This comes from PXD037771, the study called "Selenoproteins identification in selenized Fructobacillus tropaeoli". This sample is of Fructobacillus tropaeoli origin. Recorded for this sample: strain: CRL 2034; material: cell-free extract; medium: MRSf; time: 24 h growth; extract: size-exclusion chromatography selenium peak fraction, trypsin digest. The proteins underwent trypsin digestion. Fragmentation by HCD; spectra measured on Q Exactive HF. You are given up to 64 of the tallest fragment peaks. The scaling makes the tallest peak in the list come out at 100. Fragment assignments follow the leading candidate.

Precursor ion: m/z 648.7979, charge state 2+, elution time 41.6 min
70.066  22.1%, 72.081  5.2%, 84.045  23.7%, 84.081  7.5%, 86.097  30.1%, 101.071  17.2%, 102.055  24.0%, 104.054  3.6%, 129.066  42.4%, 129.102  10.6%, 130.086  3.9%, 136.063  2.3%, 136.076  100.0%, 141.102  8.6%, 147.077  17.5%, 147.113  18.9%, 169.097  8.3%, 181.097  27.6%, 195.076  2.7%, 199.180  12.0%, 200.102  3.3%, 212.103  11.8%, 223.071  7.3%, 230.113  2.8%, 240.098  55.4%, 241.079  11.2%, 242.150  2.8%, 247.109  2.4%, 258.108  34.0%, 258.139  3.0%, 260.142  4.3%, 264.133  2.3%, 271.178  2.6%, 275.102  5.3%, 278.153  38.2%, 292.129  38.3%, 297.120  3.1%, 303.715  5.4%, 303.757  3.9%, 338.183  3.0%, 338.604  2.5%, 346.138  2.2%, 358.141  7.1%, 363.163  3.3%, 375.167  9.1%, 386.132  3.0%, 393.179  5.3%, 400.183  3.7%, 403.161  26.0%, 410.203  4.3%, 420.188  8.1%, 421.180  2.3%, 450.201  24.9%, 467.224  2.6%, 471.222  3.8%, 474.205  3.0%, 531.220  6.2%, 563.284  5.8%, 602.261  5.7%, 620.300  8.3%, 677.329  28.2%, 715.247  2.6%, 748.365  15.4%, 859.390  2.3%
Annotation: y1 +K at 147.113, y2 +M at 278.153, y3 +D at 393.179, y4 +G at 450.201, y5 +L at 563.284, y7 +GG at 677.329, y8 +A at 748.365, b2 +EQ at 258.108, y1-H2O at 129.102, y1-NH3 at 130.086, y2-H2O at 260.142, y3-H2O at 375.167, y9-NH3 at 859.390, b2-H2O at 240.098, b2-NH3 at 241.079, b3-H2O at 403.161, b4-H2O at 531.220, b5-H2O at 602.261, a1 at 102.055, a2 at 230.113, internal-AG at 129.066, internal-QA at 200.102, internal-QY-CO at 264.133, internal-QY at 292.129, internal-YQA at 363.163, internal-QYQ at 420.188, imm(E-H2O) at 84.045, imm(K-NH3) at 84.081, imm(L/I) at 86.097, imm(Q) at 101.071, imm(M) at 104.054, imm(Y) at 136.076
Top candidate: EQYQAGGLGDMK, 99%
Elemental formula: C54H85N15O20S
Mass error: -0.3 ppm
Share of listed intensity explained: 75%
Neutral mass: 1295.581 Da